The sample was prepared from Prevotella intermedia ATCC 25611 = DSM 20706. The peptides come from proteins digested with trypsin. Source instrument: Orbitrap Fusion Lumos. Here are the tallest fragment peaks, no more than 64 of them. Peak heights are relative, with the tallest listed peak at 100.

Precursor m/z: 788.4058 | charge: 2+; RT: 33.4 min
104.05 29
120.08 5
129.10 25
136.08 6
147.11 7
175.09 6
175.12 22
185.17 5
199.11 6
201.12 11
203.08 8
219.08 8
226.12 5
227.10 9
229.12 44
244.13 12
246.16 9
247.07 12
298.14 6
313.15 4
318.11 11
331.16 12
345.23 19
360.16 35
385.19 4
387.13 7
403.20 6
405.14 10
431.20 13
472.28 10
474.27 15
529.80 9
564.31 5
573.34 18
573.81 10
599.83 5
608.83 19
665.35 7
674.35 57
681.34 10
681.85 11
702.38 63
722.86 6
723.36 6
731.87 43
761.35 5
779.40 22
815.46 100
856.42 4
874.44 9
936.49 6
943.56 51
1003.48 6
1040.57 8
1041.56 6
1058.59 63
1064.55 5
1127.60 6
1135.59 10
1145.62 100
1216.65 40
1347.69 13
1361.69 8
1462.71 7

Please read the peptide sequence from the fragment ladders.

At charge 2+, a precursor m/z of 788.4058 gives a neutral mass of 1574.797 Da.

The y series is read from the C-terminus and starts from water plus a proton (19.018):
y1 175.12: +156.10 = R
y2 246.16: +71.04 = A
y3 345.23: +99.07 = V
y4 474.27: +129.04 = E
y5 573.34: +99.07 = V
y6 702.38: +129.04 = E
y7 815.46: +113.08 = L/I
y8 943.56: +128.10 = K
y9 1058.59: +115.03 = maybe D
y10 1145.62: +87.03 = S
y11 1216.65: +71.03 = A
y12 1347.69: +131.04 = M
y13 1462.71: +115.02 = D
From the last y ion up to MH+: 113.09 = L/I

From the N-terminus, the b series, with one proton (1.007) as its origin:
b2 229.12: +228.11 = perhaps D + L/I, or E + V, or M + P (order unknown)
b3 360.16: +131.04 = M
b4 431.20: +71.04 = A
b 761.35: +330.15 = a gap, left open
b 874.44: +113.09 = L/I
b 1003.48: +129.04 = E

Putting the steps together: LDMAS<115.03>KLEVEVAR. This is not a full sequence. Each L may be isoleucine.

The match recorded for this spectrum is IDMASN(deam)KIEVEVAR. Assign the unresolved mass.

115.03 Da is N(deam), whose residues add up to 115.027.
Its calculated mass is 1574.797 Da, and the precursor gives 1574.797.

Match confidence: very high
Peak annotations:
Imm-M	104.05
int MA-CO	175.09
y1	175.12
a2	201.12
int MA	203.08
int DM-CO	219.08
b2	229.12
int N(deam)K	244.13
y2	246.16
int DM	247.07
int SN(deam)K-H2O	313.15
int DMA	318.11
int SN(deam)K	331.16
y3	345.23
b3	360.16
a4	403.20
int DMAS	405.14
b4	431.20
y8 2+	472.28
y4	474.27
y9 2+	529.80
y10-H2O 2+	564.31
y5	573.34
y11-H2O 2+	599.83
y11 2+	608.83
y12-H2O 2+	665.35
y12 2+	674.35
y6	702.38
y13-H2O 2+	722.86
y13-NH3 2+	723.36
y13 2+	731.87
b7	761.35
precursor-H2O 2+	779.40
y7	815.46
b8-H2O	856.42
b8	874.44
y8	943.56
b9	1003.48
y9-H2O	1040.57
y9-NH3	1041.56
y9	1058.59
y10-H2O	1127.60
y10	1145.62
y11	1216.65
y12	1347.69
y13	1462.71